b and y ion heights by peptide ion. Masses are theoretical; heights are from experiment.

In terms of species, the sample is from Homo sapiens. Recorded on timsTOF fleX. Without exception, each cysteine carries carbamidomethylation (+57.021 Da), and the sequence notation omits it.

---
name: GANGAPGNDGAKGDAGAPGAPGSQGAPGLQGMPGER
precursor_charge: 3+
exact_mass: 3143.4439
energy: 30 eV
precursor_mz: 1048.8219
mz_values: [521.261,646.298,691.308,754.311,769.873,882.428,946.458,1041.515,1112.552,1297.632,1387.649,1451.678]
intensity_values: [100.0,49.1,30.6,53.7,80.6,57.4,61.1,59.3,8.3,47.2,93.5,50.0]
annotation: ["y10^2","y6","b17^2","b9","y16^2","y19^2","y21^2","y10","y11","y13","y31^2","y33^2"]

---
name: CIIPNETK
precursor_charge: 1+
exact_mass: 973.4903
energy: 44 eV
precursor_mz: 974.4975
mz_values: [377.203,387.206,588.299,701.383,727.344]
intensity_values: [37.4,48.5,100.0,27.0,69.3]
annotation: ["y3","b3","y5","y6","b6"]

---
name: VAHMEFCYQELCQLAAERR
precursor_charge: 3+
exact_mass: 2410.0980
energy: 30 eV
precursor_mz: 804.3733
mz_values: [308.172,558.801,568.255,648.263,715.421,922.433,986.954,1052.474,1121.004]
intensity_values: [83.3,81.9,38.9,70.8,87.5,98.6,100.0,87.5,66.7]
annotation: ["b3","y9^2","b5","b10^2","y6","y14^2","y15^2","y16^2","y17^2"]

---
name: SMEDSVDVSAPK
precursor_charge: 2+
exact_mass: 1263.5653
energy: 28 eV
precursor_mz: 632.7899
mz_values: [219.080,315.203,348.122,402.235,463.149,550.181,616.330,715.398,764.277,802.430,863.345,917.457,950.377,1046.500]
intensity_values: [59.9,30.6,49.0,45.8,100.0,36.3,75.1,29.9,24.2,36.9,5.7,49.7,29.9,54.8]
annotation: ["b2","y3","b3","y4","b4","b5","y6","y7","b7","y8","b8","y9","b9","y10"]

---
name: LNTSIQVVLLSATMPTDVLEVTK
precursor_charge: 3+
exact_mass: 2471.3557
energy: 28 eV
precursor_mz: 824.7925
mz_values: [248.160,501.279,529.298,566.800,617.323,657.357,696.358,752.900,756.425,855.493,858.976,904.499,968.578,1001.551,1081.662,1132.592,1168.694,1233.640,1239.731,1304.677,1391.709]
intensity_values: [25.8,100.0,43.7,68.2,64.2,56.3,21.2,16.6,39.7,30.5,40.4,41.0,22.5,92.7,35.8,44.4,41.7,34.4,30.5,37.8,45.0]
annotation: ["y2","y9^2","b5","y10^2","y11^2","b6","y13^2","y14^2","b7","b8","y16^2","y8","b9","y9","b10","y10","b11","y11","b12","y12","y13"]

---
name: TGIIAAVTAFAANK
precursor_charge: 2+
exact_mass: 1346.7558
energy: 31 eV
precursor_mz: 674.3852
mz_values: [272.160,332.193,385.245,456.282,527.319,550.298,621.336,626.387,722.383,727.435,798.472,821.452,892.489,963.526,1016.578,1076.610,1201.658]
intensity_values: [15.4,70.8,52.1,68.3,79.7,43.9,92.7,47.1,79.7,27.6,56.9,62.6,100.0,82.1,59.3,35.8,24.4]
annotation: ["b3","y3","b4","b5","b6","y5","y6","b7","y7","b8","b9","y8","y9","y10","b11","y11","b13"]

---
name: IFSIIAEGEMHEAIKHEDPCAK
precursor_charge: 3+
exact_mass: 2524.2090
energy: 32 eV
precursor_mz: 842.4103
mz_values: [475.233,645.397,976.435,1025.999,1032.978,1089.520]
intensity_values: [56.0,83.3,59.5,96.4,67.9,100.0]
annotation: ["y4","b6","y17^2","b18^2","y18^2","y19^2"]

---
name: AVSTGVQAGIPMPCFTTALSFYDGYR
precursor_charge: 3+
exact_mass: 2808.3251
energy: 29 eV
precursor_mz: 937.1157
mz_values: [395.204,510.231,515.282,596.785,643.341,673.294,714.378,771.400,820.362,849.385,884.484,907.394,963.432,1019.974,1020.479,1048.484,1084.003,1091.516,1112.577,1148.032,1192.563,1369.651]
intensity_values: [75.4,80.7,54.4,43.8,68.4,93.0,43.0,55.3,34.2,75.4,100.0,50.9,90.3,36.0,21.1,62.3,75.4,50.0,45.6,52.6,20.2,9.6]
annotation: ["y3","y4","b6","y10^2","b7","y5","b8","b9","y6","y14^2","b10","y7","y16^2","y17^2","y8","y18^2","y19^2","y9","b12","y20^2","y10","y25^2"]

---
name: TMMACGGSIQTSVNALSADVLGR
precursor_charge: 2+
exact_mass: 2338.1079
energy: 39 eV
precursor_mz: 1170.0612
mz_values: [345.224,559.320,630.357,652.225,717.389,830.473,909.363,1138.469,1225.501,1430.760,1543.844]
intensity_values: [100.0,57.4,92.1,36.6,51.5,93.1,41.6,67.3,21.8,54.4,8.9]
annotation: ["y3","y5","y6","b6","y7","y8","b9","b11","b12","y14","y15"]

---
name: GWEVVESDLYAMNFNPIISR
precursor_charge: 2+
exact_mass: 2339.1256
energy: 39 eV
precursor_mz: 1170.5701
mz_values: [262.151,373.151,375.235,472.219,571.287,585.372,699.415,700.330,787.362,846.483,902.389,960.526,1015.473,1091.567,1162.604,1178.536,1325.667,1494.657,1640.810,1641.725]
intensity_values: [21.7,88.0,80.4,92.4,63.0,77.2,58.7,54.3,52.2,60.9,100.0,79.3,9.8,50.0,85.9,51.1,68.5,41.3,46.7,54.3]
annotation: ["y2","b3","y3","b4","b5","y5","y6","b6","b7","y7","b8","y8","b9","y9","y10","b10","y11","b13","y14","b14"]